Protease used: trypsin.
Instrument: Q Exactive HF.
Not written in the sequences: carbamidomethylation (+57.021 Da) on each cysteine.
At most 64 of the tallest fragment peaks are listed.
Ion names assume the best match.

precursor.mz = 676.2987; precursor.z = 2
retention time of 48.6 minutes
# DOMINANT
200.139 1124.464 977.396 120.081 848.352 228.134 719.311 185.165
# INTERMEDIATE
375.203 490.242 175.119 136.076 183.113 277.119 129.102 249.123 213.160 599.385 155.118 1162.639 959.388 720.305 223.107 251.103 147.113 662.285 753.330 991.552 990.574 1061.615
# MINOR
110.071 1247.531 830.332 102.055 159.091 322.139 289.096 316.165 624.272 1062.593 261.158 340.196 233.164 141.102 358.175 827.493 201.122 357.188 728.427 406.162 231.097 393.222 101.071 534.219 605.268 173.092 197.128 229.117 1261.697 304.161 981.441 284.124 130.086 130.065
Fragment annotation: 175.12 [y1 +R] | 304.16 [y2 +E] | 490.24 [y3 +W] | 605.27 [y4 +D] | 662.29 [y5 +G] | 719.31 [y6 +G] | 848.35 [y7 +E] | 977.40 [y8 +E] | 1124.46 [y9 +F] | 228.13 [b2 +NL] | 375.20 [b3 +F] | 959.39 [y8-H2O] | 357.19 [b3-H2O] | 358.18 [b3-NH3] | 200.14 [a2] | 233.16 [LF-CO internal] | 249.12 [FE-CO internal] | 261.16 [LF internal] | 277.12 [FE internal] | 406.16 [FEE internal] | 102.06 [imm E] | 120.08 [imm F] | 159.09 [imm W]
Putative IDs:
  NLFEEGGDWER (firm)
PTMs: none | Elemental formula: C59H82N16O21 | Mass error: -0.9 ppm | Cleavages seen: 9 of 10 | Neutral mass: 1350.583 Da | Order not fixed by the main ion series: N1-L2